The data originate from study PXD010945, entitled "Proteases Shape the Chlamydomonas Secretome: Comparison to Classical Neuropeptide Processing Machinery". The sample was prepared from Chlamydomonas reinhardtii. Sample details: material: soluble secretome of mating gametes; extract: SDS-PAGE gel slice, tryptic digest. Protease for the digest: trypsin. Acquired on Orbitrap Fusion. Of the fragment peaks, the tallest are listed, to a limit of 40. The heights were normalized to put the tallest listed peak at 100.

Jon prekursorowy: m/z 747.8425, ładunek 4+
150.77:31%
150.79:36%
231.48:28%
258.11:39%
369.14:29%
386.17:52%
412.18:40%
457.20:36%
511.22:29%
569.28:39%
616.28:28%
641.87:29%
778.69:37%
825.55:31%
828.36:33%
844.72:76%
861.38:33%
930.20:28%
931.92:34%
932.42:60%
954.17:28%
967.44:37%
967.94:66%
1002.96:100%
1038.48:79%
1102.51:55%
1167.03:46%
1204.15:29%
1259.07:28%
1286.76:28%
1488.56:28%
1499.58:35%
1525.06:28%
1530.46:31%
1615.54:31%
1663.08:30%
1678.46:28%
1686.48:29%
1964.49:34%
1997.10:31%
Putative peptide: AADQAAQEQAAAAAAEHQELNAGSDGHAER (0.90)
Modifications: none
Mass error: +1.8 ppm
Explained intensity: 52%
Backbone bonds with an ion: 11 of 29
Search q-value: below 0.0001
Protein's organism: Chlamydomonas reinhardtii
Observed mass: 2987.341 Da
Order not shown by the fragments: A1-D3, A6-Q7, A12-E19, L20-A22, G23-D25, G26-R30
Assignments:
150.77:31% <n/a>
150.79:36% <n/a>
231.48:28% <n/a>
258.11:39% <b3>
369.14:29% <b4-NH3>
386.17:52% <b4>
412.18:40% <n/a>
457.20:36% <b5>
511.22:29% <b6-NH3>
569.28:39% <y5>
616.28:28% <n/a>
641.87:29% <n/a>
778.69:37% <n/a>
825.55:31% <n/a>
828.36:33% <y8>
844.72:76% <y25^3>
861.38:33% <n/a>
930.20:28% <n/a>
931.92:34% <b19^2>
932.42:60% <b19^2+i>
954.17:28% <n/a>
967.44:37% <y19^2>
967.94:66% <y19^2+i>
1002.96:100% <y20^2>
1038.48:79% <y21^2>
1102.51:55% <y22^2>
1167.03:46% <y23^2>
1204.15:29% <n/a>
1259.07:28% <n/a>
1286.76:28% <n/a>
1488.56:28% <n/a>
1499.58:35% <n/a>
1525.06:28% <n/a>
1530.46:31% <n/a>
1615.54:31% <n/a>
1663.08:30% <n/a>
1678.46:28% <n/a>
1686.48:29% <n/a>
1964.49:34% <n/a>
1997.10:31% <n/a>